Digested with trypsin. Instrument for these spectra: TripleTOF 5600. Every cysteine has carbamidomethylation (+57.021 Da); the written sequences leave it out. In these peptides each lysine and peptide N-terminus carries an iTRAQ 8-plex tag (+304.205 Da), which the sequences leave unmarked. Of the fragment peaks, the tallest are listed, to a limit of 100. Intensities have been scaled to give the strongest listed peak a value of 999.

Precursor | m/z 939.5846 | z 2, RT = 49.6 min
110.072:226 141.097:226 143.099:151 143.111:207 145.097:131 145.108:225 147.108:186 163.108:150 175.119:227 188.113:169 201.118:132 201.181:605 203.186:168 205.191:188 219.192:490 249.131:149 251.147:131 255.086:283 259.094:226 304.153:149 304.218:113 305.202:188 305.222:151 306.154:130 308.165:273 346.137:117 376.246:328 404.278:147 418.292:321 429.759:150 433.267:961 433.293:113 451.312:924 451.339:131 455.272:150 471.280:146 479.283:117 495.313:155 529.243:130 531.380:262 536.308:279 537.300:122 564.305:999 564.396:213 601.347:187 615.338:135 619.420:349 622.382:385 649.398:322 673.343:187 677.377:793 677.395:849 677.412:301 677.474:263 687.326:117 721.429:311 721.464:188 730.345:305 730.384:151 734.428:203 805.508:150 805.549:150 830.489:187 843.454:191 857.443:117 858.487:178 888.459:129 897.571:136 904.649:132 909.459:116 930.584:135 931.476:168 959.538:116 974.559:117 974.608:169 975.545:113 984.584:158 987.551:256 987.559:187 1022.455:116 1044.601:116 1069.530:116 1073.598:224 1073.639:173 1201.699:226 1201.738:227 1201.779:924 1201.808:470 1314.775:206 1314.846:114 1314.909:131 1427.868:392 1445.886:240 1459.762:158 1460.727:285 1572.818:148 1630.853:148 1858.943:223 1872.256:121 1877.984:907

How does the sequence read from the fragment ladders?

The neutral mass is 1877.155 Da for the 2+ precursor at m/z 939.5846.

y ladder (C-terminus first), start = water + proton (19.018):
y1 451.312: +432.294 = K(+304.21)
y2 564.396: +113.084 = L/I
y3 677.474: +113.078 = L/I
y4 805.549: +128.075 = Q
y? 1201.779: +396.230 = a stretch that the mass alone does not identify
y? 1314.846: +113.067 = L/I
y? 1445.886: +131.040 = M
From the final y ion to the whole peptide (MH+): 432.28 = Q with the terminal +304.21

In the b series, reading runs from the N-terminus and begins at a proton (1.007):
b1 433.267: +432.260 = Q with the terminal +304.21
b2 564.305: +131.038 = M
b3 677.395: +113.090 = L/I
b? 974.559: +297.164 = a stretch that the mass alone does not identify
b? 1073.639: +99.080 = V
b? 1201.699: +128.060 = Q
b? 1314.775: +113.076 = L/I
b? 1427.868: +113.093 = L/I
From the last b ion up to MH+ less water: 432.28 = K(+304.21)

These steps get as far as QML[297.164 Da]VQLLK, leaving the gaps open. L is written for L/I.

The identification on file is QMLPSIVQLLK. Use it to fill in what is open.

PSI accounts for the 297.164 gap (calc. 297.169).
Whole peptide: calculated 1877.163 Da, measured 1877.155.

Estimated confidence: 0.99
Annotated peaks: b2 (564.31), b1 (433.27), y1 (451.31), y8 (1201.78), b3 (677.40), b10 (1427.87), a3 (649.40), a2 (536.31), y3 (677.47), y10 (1445.89), b8 (1201.70), y2 (564.40), b9 (1314.78), b5-H2O (843.45), b7 (1073.64), y4 (805.55), p-H2O^2+ (930.58), b6 (974.56), y9 (1314.85)